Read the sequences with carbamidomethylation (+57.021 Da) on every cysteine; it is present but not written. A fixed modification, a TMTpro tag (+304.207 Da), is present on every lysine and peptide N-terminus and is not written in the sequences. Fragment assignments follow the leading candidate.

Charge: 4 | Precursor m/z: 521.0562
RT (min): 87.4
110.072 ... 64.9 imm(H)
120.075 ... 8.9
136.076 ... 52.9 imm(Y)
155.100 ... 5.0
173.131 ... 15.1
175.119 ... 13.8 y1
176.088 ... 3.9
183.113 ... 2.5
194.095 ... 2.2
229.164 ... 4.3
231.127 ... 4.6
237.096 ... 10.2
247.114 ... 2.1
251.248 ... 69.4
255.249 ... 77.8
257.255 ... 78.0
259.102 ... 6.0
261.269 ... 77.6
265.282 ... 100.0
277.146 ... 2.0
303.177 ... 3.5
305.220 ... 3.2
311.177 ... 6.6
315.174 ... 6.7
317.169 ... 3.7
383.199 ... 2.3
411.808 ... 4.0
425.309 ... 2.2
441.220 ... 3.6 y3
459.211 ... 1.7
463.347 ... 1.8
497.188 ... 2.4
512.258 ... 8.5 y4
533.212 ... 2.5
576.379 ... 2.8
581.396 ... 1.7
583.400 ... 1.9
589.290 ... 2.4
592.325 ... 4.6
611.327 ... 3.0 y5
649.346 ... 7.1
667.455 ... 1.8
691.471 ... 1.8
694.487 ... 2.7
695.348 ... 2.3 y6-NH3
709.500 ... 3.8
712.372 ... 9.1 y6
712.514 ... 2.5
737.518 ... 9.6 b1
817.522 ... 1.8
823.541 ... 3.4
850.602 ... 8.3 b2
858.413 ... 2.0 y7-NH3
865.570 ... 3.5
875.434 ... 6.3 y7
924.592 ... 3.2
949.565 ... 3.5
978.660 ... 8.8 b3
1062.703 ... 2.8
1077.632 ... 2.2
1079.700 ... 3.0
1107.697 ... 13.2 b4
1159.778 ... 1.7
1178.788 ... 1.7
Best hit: KLQEVYTVAEHR
Confidence in the match: 99%
Also possible: none
Modified residues: only the fixed ones; Molecular formula: C81[13C]14H155N21[15N]4O26; Precursor mass error: +1.5 ppm; Bonds covered: 10 of 11

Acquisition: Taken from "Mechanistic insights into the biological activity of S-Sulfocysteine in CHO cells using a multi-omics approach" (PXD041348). The biological source of the sample is Cricetulus griseus. The protease here was trypsin. Mass spectrometer: timsTOF Pro.